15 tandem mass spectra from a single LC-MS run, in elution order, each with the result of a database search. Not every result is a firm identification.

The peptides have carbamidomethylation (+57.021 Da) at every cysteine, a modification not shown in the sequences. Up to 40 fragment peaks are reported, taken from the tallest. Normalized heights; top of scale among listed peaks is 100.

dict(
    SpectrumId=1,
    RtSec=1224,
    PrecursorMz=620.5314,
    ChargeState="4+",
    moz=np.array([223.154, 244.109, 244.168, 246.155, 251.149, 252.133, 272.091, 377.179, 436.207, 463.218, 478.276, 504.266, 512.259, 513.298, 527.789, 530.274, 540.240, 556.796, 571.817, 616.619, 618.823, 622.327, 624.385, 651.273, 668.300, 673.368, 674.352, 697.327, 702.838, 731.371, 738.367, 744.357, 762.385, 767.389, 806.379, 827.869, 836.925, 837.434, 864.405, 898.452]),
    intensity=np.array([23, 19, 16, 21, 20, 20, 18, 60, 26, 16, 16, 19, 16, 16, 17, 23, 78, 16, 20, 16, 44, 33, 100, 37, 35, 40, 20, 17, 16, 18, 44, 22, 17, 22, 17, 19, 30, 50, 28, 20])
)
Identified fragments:
* 377.18 = y(3)
* 504.27 = b(4)
* 540.24 = y(4)
* 651.27 = y(5)-NH3
* 668.30 = y(5)
* 702.84 = b(13)-H2O²⁺
Likeliest peptide: M(ox)SLRPPESNVHGTM(ox)QNQYSDR - 60%

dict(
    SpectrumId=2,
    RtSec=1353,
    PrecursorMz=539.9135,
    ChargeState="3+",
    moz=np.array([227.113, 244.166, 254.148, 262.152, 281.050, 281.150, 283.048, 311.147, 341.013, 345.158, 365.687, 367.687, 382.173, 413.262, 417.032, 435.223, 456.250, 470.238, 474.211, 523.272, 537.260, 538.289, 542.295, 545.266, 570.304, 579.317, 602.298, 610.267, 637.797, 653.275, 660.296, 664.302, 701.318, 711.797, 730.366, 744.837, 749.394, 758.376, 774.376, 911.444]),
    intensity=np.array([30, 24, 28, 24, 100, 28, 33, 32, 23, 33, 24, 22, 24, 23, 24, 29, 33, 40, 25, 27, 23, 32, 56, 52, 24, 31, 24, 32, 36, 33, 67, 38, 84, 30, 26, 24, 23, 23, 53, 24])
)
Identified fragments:
* 262.15 = y(2)
* 470.24 = y(4)-H2O
* 537.26 = y(9)²⁺
* 545.27 = y(5)
* 637.80 = y(11)²⁺
* 660.30 = y(6)
* 664.30 = y(12)-H2O²⁺
Likeliest peptide: GGSAASNYHLDGPESR - 90%

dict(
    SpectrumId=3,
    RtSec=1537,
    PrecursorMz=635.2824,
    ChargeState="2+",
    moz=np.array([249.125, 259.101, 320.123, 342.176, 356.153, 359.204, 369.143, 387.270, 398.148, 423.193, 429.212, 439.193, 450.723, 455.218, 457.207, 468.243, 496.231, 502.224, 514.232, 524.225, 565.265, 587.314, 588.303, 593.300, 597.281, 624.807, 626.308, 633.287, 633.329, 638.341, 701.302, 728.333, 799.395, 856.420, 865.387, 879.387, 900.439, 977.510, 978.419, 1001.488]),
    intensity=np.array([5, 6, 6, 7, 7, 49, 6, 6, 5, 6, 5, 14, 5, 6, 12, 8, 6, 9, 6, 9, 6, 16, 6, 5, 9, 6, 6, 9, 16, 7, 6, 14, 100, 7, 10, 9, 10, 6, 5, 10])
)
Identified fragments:
* 249.13 = a(2)
* 356.15 = y(6)-NH3²⁺
* 468.24 = y(4)
* 524.23 = b(4)-H2O
* 597.28 = y(5)
* 728.33 = y(6)
* 865.39 = y(7)
Likeliest peptide: EFQHMESSFK - 90%

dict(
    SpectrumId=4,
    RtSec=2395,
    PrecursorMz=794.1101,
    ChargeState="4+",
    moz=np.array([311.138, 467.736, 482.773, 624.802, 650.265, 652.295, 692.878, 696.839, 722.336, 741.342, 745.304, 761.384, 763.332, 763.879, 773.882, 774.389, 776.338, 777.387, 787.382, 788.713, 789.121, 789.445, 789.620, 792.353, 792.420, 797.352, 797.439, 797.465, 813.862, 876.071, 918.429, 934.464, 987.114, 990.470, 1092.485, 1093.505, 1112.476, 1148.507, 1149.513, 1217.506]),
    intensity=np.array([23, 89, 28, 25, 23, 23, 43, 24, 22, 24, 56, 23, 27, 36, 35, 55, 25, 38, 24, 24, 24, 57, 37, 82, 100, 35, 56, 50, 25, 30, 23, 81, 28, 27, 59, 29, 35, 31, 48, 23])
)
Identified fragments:
* 467.74 = y(9)²⁺
* 650.27 = internal-PDYHH
* 876.07 = y(24)³⁺
* 934.46 = y(9)
* 1092.49 = y(20)²⁺
* 1149.51 = y(21)²⁺
Likeliest peptide: QSSASSTNINPDYHHPSGPFDPNVDSFGAK - 60%

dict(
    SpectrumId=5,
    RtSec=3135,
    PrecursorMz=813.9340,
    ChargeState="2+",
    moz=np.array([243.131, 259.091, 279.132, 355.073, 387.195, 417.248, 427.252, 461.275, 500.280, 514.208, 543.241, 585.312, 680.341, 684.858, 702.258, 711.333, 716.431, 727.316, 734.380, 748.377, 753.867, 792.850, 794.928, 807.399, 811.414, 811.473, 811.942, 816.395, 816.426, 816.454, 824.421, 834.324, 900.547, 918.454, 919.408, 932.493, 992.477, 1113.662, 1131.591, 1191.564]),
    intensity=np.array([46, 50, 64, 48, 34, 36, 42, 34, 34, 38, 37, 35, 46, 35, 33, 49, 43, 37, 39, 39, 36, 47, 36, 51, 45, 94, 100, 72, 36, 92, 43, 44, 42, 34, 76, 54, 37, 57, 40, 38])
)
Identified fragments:
* 461.28 = y(5)
* 514.21 = b(6)
* 716.43 = y(8)
* 727.32 = b(9)
* 900.55 = y(10)
* 1113.66 = y(13)
Likeliest peptide: APGGCAGGVAIALASLGGK - 60%

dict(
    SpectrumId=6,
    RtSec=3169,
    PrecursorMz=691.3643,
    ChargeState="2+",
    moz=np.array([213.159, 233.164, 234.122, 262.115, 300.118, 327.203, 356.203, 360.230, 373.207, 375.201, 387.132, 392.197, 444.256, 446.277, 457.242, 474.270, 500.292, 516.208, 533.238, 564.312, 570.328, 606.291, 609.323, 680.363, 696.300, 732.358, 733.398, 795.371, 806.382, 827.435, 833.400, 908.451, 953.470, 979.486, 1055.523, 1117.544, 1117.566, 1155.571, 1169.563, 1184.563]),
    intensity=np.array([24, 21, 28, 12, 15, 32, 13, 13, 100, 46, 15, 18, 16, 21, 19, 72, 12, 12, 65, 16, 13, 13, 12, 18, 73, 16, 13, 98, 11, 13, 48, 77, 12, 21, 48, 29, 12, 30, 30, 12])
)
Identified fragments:
* 213.16 = b(2)
* 327.20 = b(3)
* 360.23 = internal-FLV
* 373.21 = y(3)
* 375.20 = internal-LNF
* 387.13 = internal-CPE
* 446.28 = a(4)
* 457.24 = b(4)-NH3
* 474.27 = b(4)
* 516.21 = y(4)-NH3
* 533.24 = y(4)
* 570.33 = b(5)-NH3
* 696.30 = y(5)
* 795.37 = y(6)
* 908.45 = y(7)
* 1055.52 = y(8)
* 1169.56 = y(9)
Likeliest peptide: VLNFLVYCPEK - 99%

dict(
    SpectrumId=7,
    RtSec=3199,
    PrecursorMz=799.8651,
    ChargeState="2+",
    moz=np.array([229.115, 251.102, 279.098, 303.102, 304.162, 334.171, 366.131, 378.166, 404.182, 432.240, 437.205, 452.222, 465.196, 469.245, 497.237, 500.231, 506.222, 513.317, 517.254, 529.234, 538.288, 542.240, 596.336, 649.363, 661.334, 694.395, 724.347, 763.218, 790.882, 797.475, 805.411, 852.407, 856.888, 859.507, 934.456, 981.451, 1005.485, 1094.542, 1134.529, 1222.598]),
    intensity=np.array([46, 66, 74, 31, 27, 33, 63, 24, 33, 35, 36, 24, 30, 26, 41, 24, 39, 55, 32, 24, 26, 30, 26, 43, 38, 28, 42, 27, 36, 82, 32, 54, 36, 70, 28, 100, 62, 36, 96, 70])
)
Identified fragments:
* 366.13 = b(3)
* 437.21 = a(4)
* 465.20 = b(4)
* 805.41 = y(7)
* 934.46 = y(8)
* 1005.49 = y(9)
* 1134.53 = y(10)
Likeliest peptide: SDYVEAEEALVDMK - 90%

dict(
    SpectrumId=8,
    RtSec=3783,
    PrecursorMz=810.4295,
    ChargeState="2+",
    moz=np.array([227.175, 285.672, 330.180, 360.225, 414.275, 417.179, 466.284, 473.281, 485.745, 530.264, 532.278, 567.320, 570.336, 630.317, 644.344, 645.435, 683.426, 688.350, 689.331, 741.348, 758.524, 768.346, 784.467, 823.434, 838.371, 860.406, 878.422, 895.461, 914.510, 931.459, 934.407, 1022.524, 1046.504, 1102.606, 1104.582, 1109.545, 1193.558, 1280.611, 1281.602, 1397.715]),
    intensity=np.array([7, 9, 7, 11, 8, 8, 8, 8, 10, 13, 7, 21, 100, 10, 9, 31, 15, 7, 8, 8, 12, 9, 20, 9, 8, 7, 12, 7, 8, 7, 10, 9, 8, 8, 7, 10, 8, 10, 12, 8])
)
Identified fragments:
* 227.18 = b(2)
* 360.23 = y(3)
* 688.35 = y(12)-H2O²⁺
* 1046.50 = y(9)
* 1193.56 = y(10)
* 1280.61 = y(11)
Likeliest peptide: LLISFLEDDDVNVK - 90%

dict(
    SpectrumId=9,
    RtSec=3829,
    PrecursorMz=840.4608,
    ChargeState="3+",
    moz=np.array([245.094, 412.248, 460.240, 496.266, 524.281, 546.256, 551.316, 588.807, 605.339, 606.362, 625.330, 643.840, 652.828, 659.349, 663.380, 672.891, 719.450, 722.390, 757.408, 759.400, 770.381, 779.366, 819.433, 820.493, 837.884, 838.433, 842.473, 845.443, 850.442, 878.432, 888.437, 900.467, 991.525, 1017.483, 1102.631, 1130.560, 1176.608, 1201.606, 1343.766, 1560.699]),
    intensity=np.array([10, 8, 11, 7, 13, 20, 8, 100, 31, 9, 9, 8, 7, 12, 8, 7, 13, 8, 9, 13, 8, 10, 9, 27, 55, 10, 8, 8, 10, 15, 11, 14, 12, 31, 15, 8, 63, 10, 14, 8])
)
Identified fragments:
* 245.09 = internal-PM(ox)
* 524.28 = internal-PQGLQ
* 588.81 = y(10)²⁺
* 605.34 = y(5)
* 606.36 = b(5)
* 643.84 = y(11)-H2O²⁺
* 652.83 = y(11)²⁺
* 663.38 = b(12)-H2O²⁺
* 719.45 = b(6)
* 819.43 = y(7)
* 820.49 = b(7)
* 842.47 = b(15)-NH3²⁺
* 850.44 = y(15)²⁺
* 1102.63 = b(10)
* 1176.61 = y(10)
* 1343.77 = b(12)
Likeliest peptide: IEIHLLTPQGLQPM(ox)LDVPIYGR - 90%

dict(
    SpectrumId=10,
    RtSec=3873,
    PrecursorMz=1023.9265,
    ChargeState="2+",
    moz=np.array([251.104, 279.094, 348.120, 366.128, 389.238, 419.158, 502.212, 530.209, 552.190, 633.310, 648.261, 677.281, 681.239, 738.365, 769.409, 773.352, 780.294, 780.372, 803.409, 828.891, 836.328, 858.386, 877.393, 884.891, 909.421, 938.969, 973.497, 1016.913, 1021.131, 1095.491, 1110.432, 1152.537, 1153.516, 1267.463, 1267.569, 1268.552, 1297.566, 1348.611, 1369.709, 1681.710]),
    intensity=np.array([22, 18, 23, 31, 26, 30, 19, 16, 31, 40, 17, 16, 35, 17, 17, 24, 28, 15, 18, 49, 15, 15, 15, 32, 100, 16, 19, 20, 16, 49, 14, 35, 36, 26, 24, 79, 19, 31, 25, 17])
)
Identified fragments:
* 251.10 = a(2)
* 279.09 = b(2)
* 348.12 = b(3)-H2O
* 366.13 = b(3)
* 389.24 = y(3)
* 419.16 = b(4)-H2O
* 552.19 = b(5)
* 633.31 = y(5)
* 681.24 = b(6)
* 780.29 = b(7)
* 780.37 = y(6)
* 884.89 = y(15)²⁺
* 909.42 = y(7)
* 1095.49 = y(8)
* 1152.54 = y(9)
* 1267.46 = b(11)
* 1267.57 = y(10)
* 1348.61 = y(11)-H2O
* 1681.71 = y(14)
Likeliest peptide: DYSADEVDGWEFDELEK - 99%

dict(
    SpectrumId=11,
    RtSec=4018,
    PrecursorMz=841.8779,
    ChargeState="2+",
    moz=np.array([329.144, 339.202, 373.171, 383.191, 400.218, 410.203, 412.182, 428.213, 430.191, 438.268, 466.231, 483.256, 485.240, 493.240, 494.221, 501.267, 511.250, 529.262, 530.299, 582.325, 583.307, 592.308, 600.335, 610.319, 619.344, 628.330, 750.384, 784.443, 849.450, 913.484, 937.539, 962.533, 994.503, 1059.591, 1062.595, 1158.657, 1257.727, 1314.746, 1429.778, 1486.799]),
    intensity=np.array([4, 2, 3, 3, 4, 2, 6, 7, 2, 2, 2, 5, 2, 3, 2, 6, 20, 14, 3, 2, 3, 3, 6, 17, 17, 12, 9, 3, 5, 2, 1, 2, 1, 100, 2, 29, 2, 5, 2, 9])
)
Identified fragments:
* 994.50 = y(8)
Likeliest peptide: MNDAEQLFDEMLAR - 60%

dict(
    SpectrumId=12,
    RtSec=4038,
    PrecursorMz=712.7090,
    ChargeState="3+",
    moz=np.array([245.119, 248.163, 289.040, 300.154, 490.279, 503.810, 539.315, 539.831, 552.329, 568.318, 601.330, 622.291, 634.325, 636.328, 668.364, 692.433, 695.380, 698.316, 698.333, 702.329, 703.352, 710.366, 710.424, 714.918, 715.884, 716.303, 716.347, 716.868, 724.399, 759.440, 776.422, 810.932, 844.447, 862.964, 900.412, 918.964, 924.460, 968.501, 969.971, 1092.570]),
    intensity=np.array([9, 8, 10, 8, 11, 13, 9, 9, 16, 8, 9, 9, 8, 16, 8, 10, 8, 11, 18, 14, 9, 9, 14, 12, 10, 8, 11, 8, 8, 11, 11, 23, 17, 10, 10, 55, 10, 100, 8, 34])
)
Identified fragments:
* 300.15 = internal-ADL
* 490.28 = y(4)
* 702.33 = b(7)
* 810.93 = y(14)²⁺
* 918.96 = y(16)²⁺
* 924.46 = y(7)
* 968.50 = y(17)²⁺
* 1092.57 = y(9)
Likeliest peptide: SIVDTADLTKPATWFPFAR - 90%

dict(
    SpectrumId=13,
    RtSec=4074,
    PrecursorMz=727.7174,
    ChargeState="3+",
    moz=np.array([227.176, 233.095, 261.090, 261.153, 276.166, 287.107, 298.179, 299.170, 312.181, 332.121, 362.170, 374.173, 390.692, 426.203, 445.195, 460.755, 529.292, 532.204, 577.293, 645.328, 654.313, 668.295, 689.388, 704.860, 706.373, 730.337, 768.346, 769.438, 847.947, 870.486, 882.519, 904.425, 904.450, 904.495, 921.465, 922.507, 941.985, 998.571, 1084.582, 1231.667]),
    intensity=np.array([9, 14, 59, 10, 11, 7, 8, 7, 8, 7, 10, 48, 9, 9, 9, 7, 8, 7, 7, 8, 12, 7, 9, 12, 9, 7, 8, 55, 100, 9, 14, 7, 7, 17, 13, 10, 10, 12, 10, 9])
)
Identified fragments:
* 227.18 = internal-IL
* 233.10 = a(2)
* 261.09 = b(2)
* 261.15 = y(2)
* 374.17 = b(3)
* 654.31 = internal-PVNDLD
* 847.95 = y(15)²⁺
* 904.50 = y(16)²⁺
Likeliest peptide: MEILPVNDLDVALHNFVNK - 60%

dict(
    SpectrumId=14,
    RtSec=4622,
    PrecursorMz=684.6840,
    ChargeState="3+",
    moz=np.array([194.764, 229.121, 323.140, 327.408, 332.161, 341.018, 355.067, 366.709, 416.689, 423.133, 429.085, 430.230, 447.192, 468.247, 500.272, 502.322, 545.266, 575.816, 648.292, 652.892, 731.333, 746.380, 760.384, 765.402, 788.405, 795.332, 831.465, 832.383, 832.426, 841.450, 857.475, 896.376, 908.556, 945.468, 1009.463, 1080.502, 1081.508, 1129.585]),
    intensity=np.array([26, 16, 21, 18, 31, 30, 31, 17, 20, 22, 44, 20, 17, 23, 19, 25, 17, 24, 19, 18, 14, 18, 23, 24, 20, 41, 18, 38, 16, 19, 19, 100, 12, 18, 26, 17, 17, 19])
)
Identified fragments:
* 332.16 = b(3)
* 447.19 = b(4)
* 648.29 = y(6)
* 731.33 = y(7)-CH4SO
* 760.38 = b(7)
* 795.33 = y(7)
* 832.38 = y(8)-CH4SO
* 841.45 = b(8)-H2O
* 896.38 = y(8)
* 945.47 = y(9)-CH4SO
* 1009.46 = y(9)
* 1080.50 = y(10)
* 1081.51 = y(10) iso1
* 1129.59 = y(11)-CH4SO
Likeliest peptide: M(ox)LADILSVLALTM(ox)SAEGER - 90%

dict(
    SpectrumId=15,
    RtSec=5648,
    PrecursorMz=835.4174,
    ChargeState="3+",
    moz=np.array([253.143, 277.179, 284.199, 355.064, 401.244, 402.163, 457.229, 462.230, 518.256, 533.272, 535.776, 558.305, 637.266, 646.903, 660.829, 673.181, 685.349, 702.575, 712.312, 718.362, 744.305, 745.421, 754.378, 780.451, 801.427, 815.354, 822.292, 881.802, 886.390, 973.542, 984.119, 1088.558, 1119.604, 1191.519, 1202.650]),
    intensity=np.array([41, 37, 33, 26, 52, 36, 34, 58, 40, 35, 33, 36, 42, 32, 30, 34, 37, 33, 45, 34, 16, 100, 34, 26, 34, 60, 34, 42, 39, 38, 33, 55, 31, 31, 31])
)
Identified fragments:
* 284.20 = internal-IVA
* 457.23 = internal-LDEV
* 462.23 = y(4)
* 533.27 = y(5)
* 535.78 = y(10)-H2O²⁺
* 744.31 = b(7)
* 745.42 = y(7)
* 815.35 = b(8)
* 973.54 = y(9)
* 1088.56 = y(10)
Likeliest peptide: EAVEDEAAIDFLLDEVIVAASER - 90%

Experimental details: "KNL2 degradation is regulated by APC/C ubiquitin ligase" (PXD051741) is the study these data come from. Organism(s): Arabidopsis thaliana. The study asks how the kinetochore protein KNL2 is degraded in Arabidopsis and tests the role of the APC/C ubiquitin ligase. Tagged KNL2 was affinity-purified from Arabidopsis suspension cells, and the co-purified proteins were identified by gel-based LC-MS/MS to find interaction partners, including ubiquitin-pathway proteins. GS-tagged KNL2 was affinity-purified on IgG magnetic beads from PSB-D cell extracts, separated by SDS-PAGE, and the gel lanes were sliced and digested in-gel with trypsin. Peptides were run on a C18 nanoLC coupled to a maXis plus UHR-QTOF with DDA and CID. Recorded for this sample: extract: IgG bead affinity purification, in-gel tryptic digest. Proteolysis was carried out with trypsin. The instrument in this experiment was maXis.